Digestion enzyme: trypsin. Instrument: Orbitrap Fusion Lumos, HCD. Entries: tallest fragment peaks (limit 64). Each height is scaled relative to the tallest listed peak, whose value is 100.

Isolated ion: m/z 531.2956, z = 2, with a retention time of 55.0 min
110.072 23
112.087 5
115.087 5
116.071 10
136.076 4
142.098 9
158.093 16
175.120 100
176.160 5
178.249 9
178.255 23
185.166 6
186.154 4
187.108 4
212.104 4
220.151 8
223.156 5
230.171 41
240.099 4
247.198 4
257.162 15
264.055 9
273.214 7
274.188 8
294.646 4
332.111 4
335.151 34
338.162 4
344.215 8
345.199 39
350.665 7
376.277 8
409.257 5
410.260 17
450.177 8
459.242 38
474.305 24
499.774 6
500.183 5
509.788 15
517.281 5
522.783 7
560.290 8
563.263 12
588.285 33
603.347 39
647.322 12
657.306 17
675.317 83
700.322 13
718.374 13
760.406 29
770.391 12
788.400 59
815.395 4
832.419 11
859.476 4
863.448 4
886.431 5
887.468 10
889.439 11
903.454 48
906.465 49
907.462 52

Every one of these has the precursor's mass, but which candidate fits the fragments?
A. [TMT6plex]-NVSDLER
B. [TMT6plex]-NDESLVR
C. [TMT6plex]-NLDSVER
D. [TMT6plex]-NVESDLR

[TMT6plex]-NDESLVR (B). Matched b and y fragment ions: 4 for A, 11 for B, 4 for C and 4 for D.

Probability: 99%
Interpreted peaks: Imm-R-NH3 = 112.087, y(1)-NH3 = 158.093, y(1) = 175.120, intact tag = 230.171, y(2)-NH3 = 257.162, y(2) = 274.188, internal-DES = 332.111, b(1) = 344.215, b(2) = 459.242, y(4) = 474.305, prec-NH3^2 = 522.783, a(3) = 560.290, b(3) = 588.285, y(5) = 603.347, a(4) = 647.322, b(4)-H2O = 657.306, b(4) = 675.317, y(6) = 718.374, a(5) = 760.406, b(5)-H2O = 770.391, b(5) = 788.400, a(6) = 859.476, b(6) = 887.468